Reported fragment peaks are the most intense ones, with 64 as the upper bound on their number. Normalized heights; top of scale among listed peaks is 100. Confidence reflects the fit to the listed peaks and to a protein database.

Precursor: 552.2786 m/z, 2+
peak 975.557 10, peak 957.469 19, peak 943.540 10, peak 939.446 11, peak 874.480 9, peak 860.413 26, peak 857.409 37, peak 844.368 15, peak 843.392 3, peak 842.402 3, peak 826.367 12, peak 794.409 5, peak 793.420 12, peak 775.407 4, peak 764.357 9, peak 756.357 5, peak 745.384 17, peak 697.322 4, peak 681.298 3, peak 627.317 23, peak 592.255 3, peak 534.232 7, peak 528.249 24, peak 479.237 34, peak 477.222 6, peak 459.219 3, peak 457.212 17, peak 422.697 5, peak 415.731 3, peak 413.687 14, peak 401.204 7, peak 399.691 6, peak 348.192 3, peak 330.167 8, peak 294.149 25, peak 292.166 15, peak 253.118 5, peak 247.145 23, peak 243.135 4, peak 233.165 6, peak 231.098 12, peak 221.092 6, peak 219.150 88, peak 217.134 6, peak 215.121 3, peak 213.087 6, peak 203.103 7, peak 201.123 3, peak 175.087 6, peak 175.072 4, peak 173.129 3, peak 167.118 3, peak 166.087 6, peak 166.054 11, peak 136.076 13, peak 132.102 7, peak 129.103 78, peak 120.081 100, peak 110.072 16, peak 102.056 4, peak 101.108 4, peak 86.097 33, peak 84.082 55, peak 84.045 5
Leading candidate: FVTEVAYKM[+15.9949] (99%)
Chemical formula: C51H78N10O15S
Theoretical neutral mass: 1102.5369 Da
Error: +5.2 ppm
Backbone bonds with an ion: 7 of 8
Source protein: Dihydroxyacetone phosphate acyltransferase (GNPAT, O15228)
Taxon: Homo sapiens
Peak assignments: [(84.045, "imm(E-H2O)"), (84.082, "imm(K-NH3)"), (101.108, "imm(K)"), (102.056, "imm(E)"), (120.081, "imm(F)"), (136.076, "imm(Y)"), (166.054, "y1"), (173.129, "internal VT-CO"), (201.123, "internal VT"), (203.103, "internal TE-CO"), (213.087, "internal TE-H2O"), (219.150, "a2"), (231.098, "internal TE"), (247.145, "b2"), (292.166, "internal YK"), (294.149, "y2"), (330.167, "internal VTE"), (348.192, "b3"), (401.204, "internal TEVA"), (457.212, "y3"), (459.219, "b4-H2O"), (528.249, "y4"), (627.317, "y5"), (756.357, "y6"), (857.409, "y7"), (939.446, "y8-NH3")]

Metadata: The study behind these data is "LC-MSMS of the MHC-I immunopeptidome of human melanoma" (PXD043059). Species: Homo sapiens. Recorded for this sample: extract: MHC class I immunoprecipitated peptides. No protease was added before measurement. Analysis was carried out on orbitrap.